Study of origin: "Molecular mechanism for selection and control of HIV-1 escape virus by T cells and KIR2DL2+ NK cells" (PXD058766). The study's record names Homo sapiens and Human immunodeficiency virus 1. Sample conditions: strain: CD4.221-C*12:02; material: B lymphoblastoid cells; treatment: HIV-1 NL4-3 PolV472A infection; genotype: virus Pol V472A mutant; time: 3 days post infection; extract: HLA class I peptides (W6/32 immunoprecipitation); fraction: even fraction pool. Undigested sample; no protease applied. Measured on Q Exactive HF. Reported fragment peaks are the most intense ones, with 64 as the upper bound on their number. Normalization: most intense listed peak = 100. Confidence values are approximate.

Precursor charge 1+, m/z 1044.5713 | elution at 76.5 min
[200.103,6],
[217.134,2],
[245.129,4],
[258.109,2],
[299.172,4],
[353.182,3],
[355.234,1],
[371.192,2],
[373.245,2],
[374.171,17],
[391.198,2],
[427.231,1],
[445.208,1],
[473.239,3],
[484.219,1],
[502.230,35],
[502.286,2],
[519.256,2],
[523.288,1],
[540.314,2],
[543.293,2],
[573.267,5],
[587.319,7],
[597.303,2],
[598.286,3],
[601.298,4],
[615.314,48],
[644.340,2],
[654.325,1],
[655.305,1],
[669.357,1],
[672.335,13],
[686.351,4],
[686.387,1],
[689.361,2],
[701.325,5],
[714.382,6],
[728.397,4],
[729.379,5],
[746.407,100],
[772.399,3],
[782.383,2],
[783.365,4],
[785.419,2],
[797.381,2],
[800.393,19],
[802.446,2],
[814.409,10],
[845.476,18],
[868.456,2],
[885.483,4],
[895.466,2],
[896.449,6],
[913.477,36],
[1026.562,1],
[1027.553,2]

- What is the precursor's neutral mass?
  1043.564 Da. Working: subtract the proton mass 1.00728 from the m/z, then multiply by 1.

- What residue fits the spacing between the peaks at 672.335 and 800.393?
  The gap amounts to 128.058; the matching residue is glutamine (Q) at residue mass 128.059.

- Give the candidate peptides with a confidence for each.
  AQVPFEQIL [high]

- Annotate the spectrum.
  y6+ = 746.407; internal-PFEQI = 615.314; b8+ = 913.477; internal-PFEQ = 502.230; b7+ = 800.393; y7+ = 845.476; internal-PFE = 374.171; b6+ = 672.335; b8-NH3+ = 896.449; b2+ = 200.103; y6-NH3+ = 729.379; b7-NH3+ = 783.365; internal-PF = 245.129; y6-H2O+ = 728.397; a8+ = 885.483; b3+ = 299.172; internal-VPFE = 473.239; internal-EQI-H2O = 353.182; a7+ = 772.399; b5+ = 543.293; b8-H2O+ = 895.466; internal-PF-CO = 217.134; y3+ = 373.245; a6+ = 644.340; internal-EQ = 258.109; y4+ = 502.286; internal-EQI = 371.192; precursor-NH3+ = 1027.553; b7-H2O+ = 782.383; y3-H2O+ = 355.234; b6-H2O+ = 654.325; precursor-H2O+ = 1026.562; b6-NH3+ = 655.305

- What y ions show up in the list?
  y3, y4, y6 and y7.

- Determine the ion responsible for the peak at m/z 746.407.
  The ion y6+ accounts for m/z 746.407: the last 6 residues (PFEQIL), charge 1+.

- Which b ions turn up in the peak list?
  b2, b3, b5, b6, b7 and b8.